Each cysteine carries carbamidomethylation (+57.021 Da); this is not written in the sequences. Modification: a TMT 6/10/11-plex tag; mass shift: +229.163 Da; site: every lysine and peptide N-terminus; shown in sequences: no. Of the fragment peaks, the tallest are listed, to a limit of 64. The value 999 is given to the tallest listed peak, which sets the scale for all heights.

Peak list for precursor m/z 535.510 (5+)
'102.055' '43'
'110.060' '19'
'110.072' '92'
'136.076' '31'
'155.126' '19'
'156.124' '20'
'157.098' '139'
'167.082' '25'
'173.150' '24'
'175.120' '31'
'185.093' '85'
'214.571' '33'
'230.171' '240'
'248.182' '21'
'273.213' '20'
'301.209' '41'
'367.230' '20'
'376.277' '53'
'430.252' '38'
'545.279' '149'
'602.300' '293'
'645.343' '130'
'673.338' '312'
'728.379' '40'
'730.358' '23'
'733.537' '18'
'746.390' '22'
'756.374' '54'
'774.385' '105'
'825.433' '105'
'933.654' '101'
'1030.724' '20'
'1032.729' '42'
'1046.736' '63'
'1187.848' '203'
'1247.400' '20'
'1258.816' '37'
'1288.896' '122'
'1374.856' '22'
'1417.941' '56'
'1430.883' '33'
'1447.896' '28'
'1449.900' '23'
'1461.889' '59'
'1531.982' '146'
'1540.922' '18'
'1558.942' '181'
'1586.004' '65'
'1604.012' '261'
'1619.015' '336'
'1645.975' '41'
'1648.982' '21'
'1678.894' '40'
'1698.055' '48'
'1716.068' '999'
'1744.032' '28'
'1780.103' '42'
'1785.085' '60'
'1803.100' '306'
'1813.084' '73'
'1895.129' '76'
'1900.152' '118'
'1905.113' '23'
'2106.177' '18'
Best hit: AEDGATPSPSNETPKKK, confident
PTMs: only the fixed ones; Calculated mass: 2672.5156 Da; Share of listed intensity explained: 70%
Ion assignments:
y1 +K: 376.277
y2 +K: 733.537
y4 +PK: 1187.848
y5 +T: 1288.896
y6 +E: 1417.941
y7 +N: 1531.982
y8 +S: 1619.015
y9 +P: 1716.068
y10 +S: 1803.100
y11 +P: 1900.152
b1 +A: 301.209
b2 +E: 430.252
b3 +D: 545.279
b4 +G: 602.300
b5 +A: 673.338
b6 +T: 774.385
y9-H2O: 1698.055
y10-H2O: 1785.085
b6-H2O: 756.374
a1: 273.213
a5: 645.343
a6: 746.390
internal PS-CO: 157.098
internal PS-H2O: 167.082
internal PS: 185.093
imm E: 102.055
tag ion: 230.171

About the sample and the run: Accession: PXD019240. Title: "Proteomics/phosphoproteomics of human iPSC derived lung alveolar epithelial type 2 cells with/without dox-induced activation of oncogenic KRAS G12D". Sample organism: Homo sapiens. The sample: strain: iPSC line with NKX2-1 GFP and SFTPC tdTomato reporters; material: iPSC-derived alveolar epithelial type 2 cells; genotype: doxycycline-inducible KRAS G12D in AAVS1; extract: whole proteome; tmt mix: doxycycline vs vehicle. Enzymatic digestion was performed using trypsin. The instrument used was Q Exactive HF-X. Where isotope peaks gave a fragment's charge, it was converted to its singly charged m/z.